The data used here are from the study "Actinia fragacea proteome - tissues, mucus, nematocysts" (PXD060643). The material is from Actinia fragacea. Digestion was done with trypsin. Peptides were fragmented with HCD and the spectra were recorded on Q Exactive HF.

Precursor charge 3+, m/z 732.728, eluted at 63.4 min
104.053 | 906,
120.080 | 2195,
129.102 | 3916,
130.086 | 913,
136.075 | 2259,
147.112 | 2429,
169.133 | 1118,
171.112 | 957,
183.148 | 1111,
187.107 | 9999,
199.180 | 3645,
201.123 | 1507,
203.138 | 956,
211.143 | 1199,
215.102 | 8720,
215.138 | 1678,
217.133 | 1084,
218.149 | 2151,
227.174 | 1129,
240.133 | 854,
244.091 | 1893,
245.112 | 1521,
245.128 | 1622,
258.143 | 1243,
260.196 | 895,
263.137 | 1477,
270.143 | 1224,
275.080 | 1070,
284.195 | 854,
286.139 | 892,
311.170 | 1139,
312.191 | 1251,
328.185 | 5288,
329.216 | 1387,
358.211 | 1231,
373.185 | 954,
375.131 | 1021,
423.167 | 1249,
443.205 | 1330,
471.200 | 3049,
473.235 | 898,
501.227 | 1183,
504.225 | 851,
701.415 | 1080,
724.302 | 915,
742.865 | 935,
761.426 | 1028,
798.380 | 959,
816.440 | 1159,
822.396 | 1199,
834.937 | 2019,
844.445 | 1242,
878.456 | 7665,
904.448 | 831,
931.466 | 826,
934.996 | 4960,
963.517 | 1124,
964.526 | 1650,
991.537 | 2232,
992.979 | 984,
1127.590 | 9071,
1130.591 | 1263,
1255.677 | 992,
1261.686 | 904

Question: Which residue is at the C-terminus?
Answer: K (lysine).

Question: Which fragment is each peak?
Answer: 147.112 y1, 218.149 y2, 701.415 y6, 816.440 y7, 931.466 y8, 1127.590 y10, 1255.677 y11, 834.937 y15++, 878.456 y16++, 934.996 y17++, 991.537 y18++, 215.102 b2, 328.185 b3, 129.102 y1-H2O, 130.086 y1-NH3, 201.123 y2-NH3, 187.107 a2, 171.112 int. GL, 199.180 int. II-CO, 227.174 int. II, 240.133 int. EK-H2O, 244.091 int. NE, 258.143 int. EK

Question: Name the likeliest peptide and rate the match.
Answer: DVIISGLNEKPVDDLEQIAK
Assignment confidence: confident, 99%

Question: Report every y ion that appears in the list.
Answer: y1, y2, y6, y7, y8, y10, y11, y15, y16, y17 and y18.

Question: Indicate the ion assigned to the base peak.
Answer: m/z 187.107 is due to a2, that is, the first 2 residues (DV), charge 1+, minus CO.

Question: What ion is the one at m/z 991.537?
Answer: At m/z 991.537 the ion is y18++, which denotes the last 18 residues (IISGLNEKPVDDLEQIAK), charge 2+.

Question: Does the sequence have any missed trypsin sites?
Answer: The peptide contains none.